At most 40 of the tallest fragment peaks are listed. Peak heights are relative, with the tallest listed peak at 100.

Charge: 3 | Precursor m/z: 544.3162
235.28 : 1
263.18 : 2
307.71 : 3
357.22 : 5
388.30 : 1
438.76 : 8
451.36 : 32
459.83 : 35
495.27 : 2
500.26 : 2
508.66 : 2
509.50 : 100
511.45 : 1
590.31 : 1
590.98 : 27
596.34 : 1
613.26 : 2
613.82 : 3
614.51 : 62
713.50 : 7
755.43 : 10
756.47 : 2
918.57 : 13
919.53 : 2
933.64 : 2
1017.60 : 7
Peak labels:
y(1) +K[TMTpro] 451.36
y(2) +Y 614.51
y(2)^2+ 307.71
y(3) +V 713.50
y(3)^2+ 357.22
y(4)^2+ +Y 438.76
b(4) 755.43
b(5) +Y 918.57
b(5)^2+ 459.83
b(6) +V 1017.60
b(6)^2+ 509.50
b(7)^2+ +Y 590.98
b(4) isotope 756.47
b(5) isotope 919.53
Sequence: [TMTpro]-SYSIYVYK[TMTpro] (confidence 99%)
Modified residues: a TMTpro tag on the N-terminus and a TMTpro tag on K8
Theoretical neutral mass: 1629.9263 Da
Mass error: +0.3 ppm
Bond coverage: 4 of 7
Neutral mass: 1629.927 Da
Peptide ends: one end was not made by the enzyme

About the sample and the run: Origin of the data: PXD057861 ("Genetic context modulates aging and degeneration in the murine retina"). Sampled organism(s): Mus musculus. Recorded for this sample: material: retina; mixed conditions: nine mouse strains at 4, 12 and 18 months, both sexes, plus pooled carrier channel. The proteins underwent trypsin digestion. Fragmentation: CID; instrument: Orbitrap Eclipse. Fragments were measured at unit resolution, so match them within 0.5 m/z.